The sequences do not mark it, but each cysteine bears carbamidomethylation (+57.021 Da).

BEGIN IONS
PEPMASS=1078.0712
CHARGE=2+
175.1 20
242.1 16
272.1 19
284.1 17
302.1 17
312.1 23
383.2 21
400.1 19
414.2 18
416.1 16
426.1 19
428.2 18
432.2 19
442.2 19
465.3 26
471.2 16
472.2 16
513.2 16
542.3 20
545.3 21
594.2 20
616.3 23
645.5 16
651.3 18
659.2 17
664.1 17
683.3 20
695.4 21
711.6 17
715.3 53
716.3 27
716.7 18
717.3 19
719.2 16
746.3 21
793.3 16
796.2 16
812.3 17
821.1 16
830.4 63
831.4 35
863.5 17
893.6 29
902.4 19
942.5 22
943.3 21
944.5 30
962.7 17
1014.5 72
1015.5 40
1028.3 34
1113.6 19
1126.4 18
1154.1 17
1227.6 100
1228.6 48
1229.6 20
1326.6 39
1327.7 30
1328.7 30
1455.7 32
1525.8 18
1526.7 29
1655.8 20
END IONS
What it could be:
- LGASTAEAQVNVAIDVAEQIR, firm
Mods: none
Molecular formula: C91H155N27O33
Precursor error: -0.1 ppm
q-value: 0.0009
Taxon: Trichodesmium erythraeum
Measured neutral mass: 2154.128 Da
Cleavage: one end was not made by the enzyme
Residues whose order the peaks leave open: L1-A3, S4-T5, A6-E7, A8-Q9, A13-I14, Q19-I20
Fragment assignments:
1227.6,y11
1014.5,y9
830.4,y7
715.3,y6
1228.6,y11 isotope
1015.5,y9 isotope
1326.6,y12
831.4,y7 isotope
1327.7,y12 isotope
716.3,y6 isotope
312.1,b4-NH3
616.3,y5
545.3,y4
683.3,b8-H2O
175.1,y1
1113.6,y10
1525.8,y14
863.5,y16++
812.3,b9-NH3 or y7-H2O
664.1,y12++
242.1,b3
416.1,y3

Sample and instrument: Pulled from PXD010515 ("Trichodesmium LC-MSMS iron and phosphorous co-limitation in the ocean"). Sample source (organism): Trichodesmium erythraeum IMS101. The sample: strain: IMS101. Peptides were generated by digestion with trypsin. Recorded on Orbitrap Fusion. Fragment masses are of low resolution, good to about 0.5 m/z.